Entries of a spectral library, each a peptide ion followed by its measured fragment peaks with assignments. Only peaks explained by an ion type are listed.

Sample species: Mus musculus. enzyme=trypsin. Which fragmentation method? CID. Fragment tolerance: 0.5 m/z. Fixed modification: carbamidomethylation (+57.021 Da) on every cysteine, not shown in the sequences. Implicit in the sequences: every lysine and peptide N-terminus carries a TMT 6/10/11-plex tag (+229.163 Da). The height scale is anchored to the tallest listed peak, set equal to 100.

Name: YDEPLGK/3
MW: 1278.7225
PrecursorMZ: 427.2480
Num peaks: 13
322.30 22 y4++
367.71 100 b4++
376.21 7 y1
377.34 1 y1 iso1
421.26 5 prec-H2O+++
433.23 83 y2
434.25 9 y2 iso1
452.67 10 b6++
546.21 7 y3
637.06 21 b3
637.97 5 b3 iso1
734.15 14 b4
735.16 3 b4 iso1
Confidence: secure, 99%

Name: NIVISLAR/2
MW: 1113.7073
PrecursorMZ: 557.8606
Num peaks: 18
174.97 11 y1
344.20 14 b1
359.26 6 y3
429.12 11 a2
446.16 7 y4
457.27 27 b2
528.38 6 a3
542.07 30 y5-NH3
543.06 12 y5-NH3 iso1
549.05 100 prec-H2O++
658.22 29 y6
669.17 15 b4
738.31 13 b5-H2O
756.27 13 b5
771.33 12 y7
851.33 7 b6-H2O
869.30 10 b6
940.37 22 b7
Confidence: secure, 98%

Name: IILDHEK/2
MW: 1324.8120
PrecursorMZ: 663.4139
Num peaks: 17
315.27 4 a1
343.36 14 b1
376.26 21 y1
377.34 5 y1 iso1
428.29 4 a2
456.36 12 b2
505.29 12 y2
569.30 10 b3
624.43 6 y3-H2O
642.38 100 y3
654.44 54 prec-H2O++
684.41 77 b4
757.26 11 y4
821.50 9 b5
870.22 15 y5
950.39 10 b6
983.43 19 y6
Confidence: secure, 99%